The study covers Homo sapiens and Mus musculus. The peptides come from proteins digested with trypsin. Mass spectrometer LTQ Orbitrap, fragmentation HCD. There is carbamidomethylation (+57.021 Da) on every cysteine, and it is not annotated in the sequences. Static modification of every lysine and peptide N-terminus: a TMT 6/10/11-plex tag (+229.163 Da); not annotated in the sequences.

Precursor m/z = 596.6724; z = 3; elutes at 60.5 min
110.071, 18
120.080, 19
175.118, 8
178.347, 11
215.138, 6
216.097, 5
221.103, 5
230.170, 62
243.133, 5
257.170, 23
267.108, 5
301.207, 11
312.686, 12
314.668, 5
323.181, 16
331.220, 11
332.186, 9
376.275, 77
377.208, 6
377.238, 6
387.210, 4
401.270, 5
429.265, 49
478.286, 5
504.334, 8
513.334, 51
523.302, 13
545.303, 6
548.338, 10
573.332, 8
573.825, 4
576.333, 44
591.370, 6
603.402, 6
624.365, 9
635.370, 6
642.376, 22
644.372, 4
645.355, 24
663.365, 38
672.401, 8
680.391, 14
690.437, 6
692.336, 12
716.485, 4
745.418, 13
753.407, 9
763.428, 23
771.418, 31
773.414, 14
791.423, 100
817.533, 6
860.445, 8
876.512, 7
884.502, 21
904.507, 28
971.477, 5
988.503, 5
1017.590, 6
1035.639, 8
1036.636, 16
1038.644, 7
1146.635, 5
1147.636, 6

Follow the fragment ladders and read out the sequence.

Precursor m/z 596.6724, charge 3+, neutral mass 1786.995 Da.

y ladder as read from the C-terminus, with water plus a proton (19.018) as the base:
y1 376.275: +357.257 = K(+229.16)
y2 513.334: +137.059 = H
y3 642.376: +129.042 = E
y4 771.418: +129.042 = E
y5 884.502: +113.084 = L/I
From: last y ion; to: whole peptide (MH+); difference: 903.50 = a gap, left open

b series, read from the N-terminus, beginning at a proton (1.007):
b1 301.207: +300.200 = A with the terminal +229.16
b2 429.265: +128.058 = Q
b3 576.333: +147.068 = F
b4 663.365: +87.032 = S
b5 791.423: +128.058 = Q
b6 904.507: +113.084 = L/I
b7 1017.590: +113.083 = L/I
b8 1146.635: +129.045 = E
Gap between the last b ion and the whole peptide (MH+, less water): 623.36 = a gap, left open

matched_peptide = AQFSQILEEHK; calculated_mass = 1786.998 Da. The mass differences alone cannot distinguish L from I.

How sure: 99%
Ion assignments: 110.071: imm(H), 120.080: imm(F), 215.138: internal-LE-28, 216.097: internal-SQ, 230.170: tag ion, 243.133: internal-LE, 257.170: y(2)(2+), 267.108: internal-EH, 301.207: b(1), 312.686: y(3)-18(2+), 376.275: y(1), 377.208: y(4)-18(2+), 401.270: a(2), 429.265: b(2), 513.334: y(2), 548.338: a(3), 576.333: b(3), 624.365: y(3)-18, 635.370: a(4), 642.376: y(3), 645.355: b(4)-18, 663.365: b(4), 753.407: y(4)-18, 763.428: a(5), 771.418: y(4), 773.414: b(5)-18, 791.423: b(5), 876.512: a(6), 884.502: y(5), 904.507: b(6), 1017.590: b(7), 1146.635: b(8), 1147.636: b(8) isotope